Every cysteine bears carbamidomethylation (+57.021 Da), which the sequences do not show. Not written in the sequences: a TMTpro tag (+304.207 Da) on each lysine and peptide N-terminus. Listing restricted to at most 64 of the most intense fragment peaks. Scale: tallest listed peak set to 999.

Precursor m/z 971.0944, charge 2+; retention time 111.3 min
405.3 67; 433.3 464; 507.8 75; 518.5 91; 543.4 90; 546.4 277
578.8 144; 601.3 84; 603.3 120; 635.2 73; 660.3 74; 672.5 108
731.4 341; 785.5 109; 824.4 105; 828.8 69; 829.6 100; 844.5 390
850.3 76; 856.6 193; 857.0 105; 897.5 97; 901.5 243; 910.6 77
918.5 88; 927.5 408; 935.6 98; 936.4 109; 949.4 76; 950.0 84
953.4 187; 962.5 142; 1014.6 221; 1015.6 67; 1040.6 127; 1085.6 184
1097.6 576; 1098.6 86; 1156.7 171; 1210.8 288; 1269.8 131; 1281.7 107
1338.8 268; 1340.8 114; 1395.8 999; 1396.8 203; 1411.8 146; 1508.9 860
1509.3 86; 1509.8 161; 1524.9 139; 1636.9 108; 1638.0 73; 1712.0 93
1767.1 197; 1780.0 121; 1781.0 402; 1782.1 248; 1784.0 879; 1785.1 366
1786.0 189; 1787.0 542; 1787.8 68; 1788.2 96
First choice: QIGGALGIAALAAILER (prob. 99%)
Modifications: only the fixed ones
Molecular formula: C81[13C]7H154N22[15N]2O24
Calculated monoisotopic mass: 1940.1743 Da
Error: -0.0 ppm
Intensity explained: 61%
Protein match: Putative CONSERVED TRANSMEMBRANE TRANSPORT PROTEIN (KY5_6727, A0A291QJY0)
Position in protein: 430-446
Species: Streptomyces formicae
Observed mass: 1940.174 Da
Stretches of unproven order: none
Annotation: a1 405.3, b1 433.3, a2 518.5, b2 546.4, y5 601.3, b3 603.3, b4 660.3, y6 672.5, b5 731.4, y7 785.5, b6 844.5, y8 856.6, b7 901.5, y9-NH3 910.6, y9 927.5, b8 1014.6, b8 13C 1015.6, y10 1040.6, b9 1085.6, y11 1097.6, y11 13C 1098.6, b10 1156.7, y12 1210.8, b11 1269.8, y13 1281.7, y14 1338.8, b12 1340.8, y15 1395.8, y15 13C 1396.8, b13 1411.8, y16 1508.9, b14 1524.9, b15 1638.0, b16 1767.1

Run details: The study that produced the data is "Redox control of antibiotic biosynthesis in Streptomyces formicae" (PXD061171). Biological source: Streptomyces formicae. Recorded for this sample: material: whole-cell biomass; medium: SFM agar; time: 5 days growth. The protease used was trypsin. Data were collected with CID fragmentation on Orbitrap Eclipse. Fragments were measured at unit resolution, so match them within 0.5 m/z.